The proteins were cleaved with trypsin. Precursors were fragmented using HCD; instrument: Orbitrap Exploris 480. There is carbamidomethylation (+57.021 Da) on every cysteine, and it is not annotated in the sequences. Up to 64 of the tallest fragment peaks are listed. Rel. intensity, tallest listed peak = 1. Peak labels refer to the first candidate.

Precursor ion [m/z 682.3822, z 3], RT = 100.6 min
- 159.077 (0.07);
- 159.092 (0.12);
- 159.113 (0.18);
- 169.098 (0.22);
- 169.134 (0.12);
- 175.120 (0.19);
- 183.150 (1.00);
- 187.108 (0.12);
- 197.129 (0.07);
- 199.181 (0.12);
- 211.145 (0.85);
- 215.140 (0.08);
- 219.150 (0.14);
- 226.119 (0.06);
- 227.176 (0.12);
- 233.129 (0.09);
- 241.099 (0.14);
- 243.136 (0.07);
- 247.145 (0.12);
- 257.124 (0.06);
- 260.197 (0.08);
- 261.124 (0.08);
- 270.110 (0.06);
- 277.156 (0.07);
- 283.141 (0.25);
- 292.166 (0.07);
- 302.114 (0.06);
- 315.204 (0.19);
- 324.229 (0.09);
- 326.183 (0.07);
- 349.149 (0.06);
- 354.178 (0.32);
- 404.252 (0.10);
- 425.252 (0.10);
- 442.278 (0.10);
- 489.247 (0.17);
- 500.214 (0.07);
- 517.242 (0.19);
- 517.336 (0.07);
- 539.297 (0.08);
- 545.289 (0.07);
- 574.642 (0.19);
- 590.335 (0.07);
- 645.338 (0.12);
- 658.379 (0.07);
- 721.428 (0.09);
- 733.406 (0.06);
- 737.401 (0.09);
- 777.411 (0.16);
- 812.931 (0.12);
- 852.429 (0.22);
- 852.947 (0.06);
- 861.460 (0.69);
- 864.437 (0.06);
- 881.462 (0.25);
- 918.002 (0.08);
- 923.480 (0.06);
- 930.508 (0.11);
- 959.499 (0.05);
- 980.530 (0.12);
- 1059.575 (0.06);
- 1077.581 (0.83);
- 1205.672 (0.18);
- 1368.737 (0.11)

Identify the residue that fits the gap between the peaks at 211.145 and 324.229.
Spacing 113.084 -> leucine or isoleucine (L/I), residue mass 113.084.

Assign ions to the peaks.
260.20  y2+
404.25  y4+
517.34  y5+
721.43  y7+
881.46  y8+
980.53  y9+
1077.58  y10+
539.30  y10++
1205.67  y11+
1368.74  y12+
777.41  y14++
812.93  y15++
861.46  y16++
574.64  y16+++
918.00  y17++
211.15  b2+
324.23  b3+
864.44  y8-NH3+
1059.58  y10-H2O+
852.95  y16-NH3++
183.15  a2+
169.10  PA internal
169.13  PV-CO internal
197.13  PV internal
257.12  ANA internal
283.14  PAN internal
292.17  YK internal
349.15  NAY internal
354.18  PANA internal
517.24  PANAY internal
645.34  PANAYK internal

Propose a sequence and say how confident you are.
1) IPIPANAYKPVCGFLGSIK	0.99